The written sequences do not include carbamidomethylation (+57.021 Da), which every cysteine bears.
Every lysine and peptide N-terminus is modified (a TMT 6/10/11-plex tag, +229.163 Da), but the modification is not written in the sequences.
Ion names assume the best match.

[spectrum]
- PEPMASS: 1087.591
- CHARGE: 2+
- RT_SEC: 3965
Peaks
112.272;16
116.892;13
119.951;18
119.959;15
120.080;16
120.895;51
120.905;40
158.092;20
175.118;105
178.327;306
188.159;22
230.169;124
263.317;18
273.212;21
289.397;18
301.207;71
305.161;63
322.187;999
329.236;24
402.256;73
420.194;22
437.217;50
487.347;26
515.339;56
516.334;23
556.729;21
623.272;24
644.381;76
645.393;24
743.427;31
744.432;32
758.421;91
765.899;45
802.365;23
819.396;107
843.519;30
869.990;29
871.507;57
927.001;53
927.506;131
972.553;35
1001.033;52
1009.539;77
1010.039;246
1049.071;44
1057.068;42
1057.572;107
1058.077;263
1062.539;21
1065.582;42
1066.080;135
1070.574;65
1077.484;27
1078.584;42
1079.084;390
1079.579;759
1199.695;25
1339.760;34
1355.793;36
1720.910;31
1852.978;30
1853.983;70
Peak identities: 175.118 is y1; 322.187 is y2; 437.217 is y3; 623.272 is y5; 819.396 is y7; 765.899 is y13++; 301.207 is b1; 402.256 is b2; 515.339 is b3; 644.381 is b4; 758.421 is b5; 871.507 is b6; 972.553 is b7; 1199.695 is b9; 1355.793 is b10; 1852.978 is b15; 927.001 is b15++; 158.092 is y1-NH3; 305.161 is y2-NH3; 420.194 is y3-NH3; 802.365 is y7-NH3; 1070.574 is y9-H2O; 273.212 is a1; 487.347 is a3; 1078.584 is parent-H2O++; 1079.084 is parent-NH3++; 120.080 is F immonium; 230.169 is intact tag; 1079.579 is parent-NH3++ isotope
Best hit: ATLENITNLRPVGEDFR - firm
Calculated mass: 2173.1694 Da
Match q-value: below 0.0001

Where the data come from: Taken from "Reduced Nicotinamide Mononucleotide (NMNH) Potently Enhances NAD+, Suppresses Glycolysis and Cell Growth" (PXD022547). Organism of origin: Homo sapiens. Sample conditions: material: cultured cells. Proteins were subjected to digestion with trypsin. The instrument in this experiment was Orbitrap Fusion Lumos; ions were fragmented by HCD.